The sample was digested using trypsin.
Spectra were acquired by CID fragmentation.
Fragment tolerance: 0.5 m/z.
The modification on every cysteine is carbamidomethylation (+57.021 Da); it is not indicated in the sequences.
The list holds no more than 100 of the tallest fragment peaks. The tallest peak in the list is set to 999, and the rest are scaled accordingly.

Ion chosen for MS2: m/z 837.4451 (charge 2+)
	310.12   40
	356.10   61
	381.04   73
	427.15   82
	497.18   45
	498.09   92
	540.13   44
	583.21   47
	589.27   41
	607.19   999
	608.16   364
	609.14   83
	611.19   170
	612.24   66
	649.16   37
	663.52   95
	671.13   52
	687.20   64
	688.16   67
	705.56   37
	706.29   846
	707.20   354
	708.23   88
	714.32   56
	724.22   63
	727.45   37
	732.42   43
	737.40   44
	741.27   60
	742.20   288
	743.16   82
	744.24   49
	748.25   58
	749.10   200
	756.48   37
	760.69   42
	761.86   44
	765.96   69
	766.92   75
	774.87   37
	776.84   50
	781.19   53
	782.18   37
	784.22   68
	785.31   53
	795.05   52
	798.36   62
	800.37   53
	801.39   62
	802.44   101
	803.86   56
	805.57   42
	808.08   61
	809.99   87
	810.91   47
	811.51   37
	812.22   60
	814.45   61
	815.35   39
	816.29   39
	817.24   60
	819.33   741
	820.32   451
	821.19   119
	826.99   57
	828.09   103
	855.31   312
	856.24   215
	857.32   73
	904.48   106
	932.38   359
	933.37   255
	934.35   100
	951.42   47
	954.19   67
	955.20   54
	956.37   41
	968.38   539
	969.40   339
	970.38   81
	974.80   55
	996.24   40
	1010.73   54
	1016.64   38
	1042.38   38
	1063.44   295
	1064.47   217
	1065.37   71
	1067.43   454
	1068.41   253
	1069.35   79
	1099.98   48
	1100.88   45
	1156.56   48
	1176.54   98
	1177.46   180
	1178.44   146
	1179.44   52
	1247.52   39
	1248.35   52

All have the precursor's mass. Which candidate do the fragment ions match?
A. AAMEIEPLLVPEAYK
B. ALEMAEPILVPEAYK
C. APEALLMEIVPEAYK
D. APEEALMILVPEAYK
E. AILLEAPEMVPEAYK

The peptide is APEEALMILVPEAYK (D). Matched ions (b and y): 11 for A, 10 for B, 9 for C, 17 for D and 10 for E.

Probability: 99%
Ion assignments:
y2+	310.12
y3+	381.04
b4+	427.15
b5+	498.09
a6+	583.21
y5+	607.19
y5+ isotope	608.16
b6+	611.19
b6+ isotope	612.24
y6+	706.29
y6+ isotope	707.20
b7-H2O+	724.22
b7+	742.20
b7+ isotope	743.16
y7-H2O+	801.39
y7+	819.33
y7+ isotope	820.32
b8+	855.31
b8+ isotope	856.24
y8+	932.38
y8+ isotope	933.37
b9+	968.38
b9+ isotope	969.40
y9+	1063.44
y9+ isotope	1064.47
b10+	1067.43
b10+ isotope	1068.41
y10+	1176.54
y11+	1247.52